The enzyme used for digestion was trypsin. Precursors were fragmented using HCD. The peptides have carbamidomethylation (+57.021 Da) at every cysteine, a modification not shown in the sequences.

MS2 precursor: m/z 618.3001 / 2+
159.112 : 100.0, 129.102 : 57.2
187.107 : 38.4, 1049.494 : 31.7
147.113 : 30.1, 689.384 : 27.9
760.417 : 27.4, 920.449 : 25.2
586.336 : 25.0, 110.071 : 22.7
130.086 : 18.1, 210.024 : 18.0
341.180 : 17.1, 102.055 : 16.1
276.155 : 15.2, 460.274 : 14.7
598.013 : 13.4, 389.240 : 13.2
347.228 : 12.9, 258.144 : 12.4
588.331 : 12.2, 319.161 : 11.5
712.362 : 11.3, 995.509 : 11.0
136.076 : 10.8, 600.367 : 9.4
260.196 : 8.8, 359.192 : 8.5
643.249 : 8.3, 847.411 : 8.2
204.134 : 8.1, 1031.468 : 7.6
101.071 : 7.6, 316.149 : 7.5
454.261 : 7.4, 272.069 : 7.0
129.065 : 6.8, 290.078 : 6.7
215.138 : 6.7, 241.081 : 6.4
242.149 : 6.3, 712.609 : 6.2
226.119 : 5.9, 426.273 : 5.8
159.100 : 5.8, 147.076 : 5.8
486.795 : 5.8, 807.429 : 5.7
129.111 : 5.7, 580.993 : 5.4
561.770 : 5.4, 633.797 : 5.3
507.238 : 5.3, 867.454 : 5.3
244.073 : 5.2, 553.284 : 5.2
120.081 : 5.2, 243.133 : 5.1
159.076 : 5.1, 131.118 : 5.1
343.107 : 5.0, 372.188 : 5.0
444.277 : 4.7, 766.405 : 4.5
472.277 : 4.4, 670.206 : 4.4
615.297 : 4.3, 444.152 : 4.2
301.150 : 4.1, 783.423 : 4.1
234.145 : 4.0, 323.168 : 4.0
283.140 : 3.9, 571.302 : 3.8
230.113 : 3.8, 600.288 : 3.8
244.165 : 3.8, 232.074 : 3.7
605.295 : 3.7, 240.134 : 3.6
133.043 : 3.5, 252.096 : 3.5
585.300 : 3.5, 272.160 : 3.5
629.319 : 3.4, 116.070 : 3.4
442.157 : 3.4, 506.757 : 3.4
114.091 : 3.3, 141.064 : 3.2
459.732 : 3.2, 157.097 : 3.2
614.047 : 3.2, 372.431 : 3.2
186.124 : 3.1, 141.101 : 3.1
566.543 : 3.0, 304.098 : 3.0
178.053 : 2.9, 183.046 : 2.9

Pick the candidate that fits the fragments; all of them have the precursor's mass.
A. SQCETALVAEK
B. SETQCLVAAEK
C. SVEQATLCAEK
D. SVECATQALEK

D fits best. Count of matched b and y ions: 2 for A, 3 for B, 6 for C and 11 for D.

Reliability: 99%
Assigned peaks: immonium Q at 101.071, immonium E at 102.055, y1-H2O at 129.102, y1-NH3 at 130.086, immonium C(cam) at 133.043, y1 at 147.113, a2 at 159.112, b2 at 187.107, y2-H2O at 258.144, y2 at 276.155, int ATQ-H2O at 283.140, int ATQ at 301.150, b3 at 316.149, int ATQA at 372.188, y3 at 389.240, y4 at 460.274, y5-NH3 at 571.302, y5 at 588.331, y6 at 689.384, y7 at 760.417, y8 at 920.449, y9-H2O at 1031.468, y9 at 1049.494